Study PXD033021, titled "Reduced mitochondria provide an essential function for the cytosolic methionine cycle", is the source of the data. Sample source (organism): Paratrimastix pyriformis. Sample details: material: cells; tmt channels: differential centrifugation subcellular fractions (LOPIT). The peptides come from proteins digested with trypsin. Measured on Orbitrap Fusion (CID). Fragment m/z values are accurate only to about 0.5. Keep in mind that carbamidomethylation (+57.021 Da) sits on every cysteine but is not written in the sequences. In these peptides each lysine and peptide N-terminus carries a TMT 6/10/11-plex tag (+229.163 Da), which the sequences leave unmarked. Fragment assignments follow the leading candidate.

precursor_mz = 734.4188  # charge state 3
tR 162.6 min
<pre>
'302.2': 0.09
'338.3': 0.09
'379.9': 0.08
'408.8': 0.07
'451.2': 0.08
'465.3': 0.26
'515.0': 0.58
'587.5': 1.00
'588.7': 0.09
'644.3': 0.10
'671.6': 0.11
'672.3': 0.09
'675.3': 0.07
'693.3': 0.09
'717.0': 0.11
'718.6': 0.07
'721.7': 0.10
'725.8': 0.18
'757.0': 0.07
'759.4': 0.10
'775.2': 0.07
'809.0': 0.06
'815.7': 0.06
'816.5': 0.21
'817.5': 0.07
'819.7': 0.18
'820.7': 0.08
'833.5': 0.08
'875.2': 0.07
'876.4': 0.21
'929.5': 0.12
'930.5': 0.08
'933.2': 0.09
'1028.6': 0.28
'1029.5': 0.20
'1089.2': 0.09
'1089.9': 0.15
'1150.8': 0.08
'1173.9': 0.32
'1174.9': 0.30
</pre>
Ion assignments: 338.3 = y2, 408.8 = b6^2, 515.0 = b8^2, 587.5 = y10^2, 693.3 = y12^2, 775.2 = b13-H2O^2, 816.5 = b6, 817.5 = b6+i, 819.7 = b14^2, 876.4 = b15^2, 929.5 = b7 or y17^2, 1028.6 = b8, 1029.5 = b8+i, 1173.9 = y10, 1174.9 = y10+i
Candidate peptides:
- DIATADLVPVDLNAILYR | fairly confident, 90%
Modifications: only the fixed ones
Elemental formula: C97[13C]4H166N23[15N]O30
Calculated mass: 2200.2306 Da
Intensity explained: 61%
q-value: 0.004
Measured neutral mass: 2200.235 Da
Peptide ends: one end was not made by the enzyme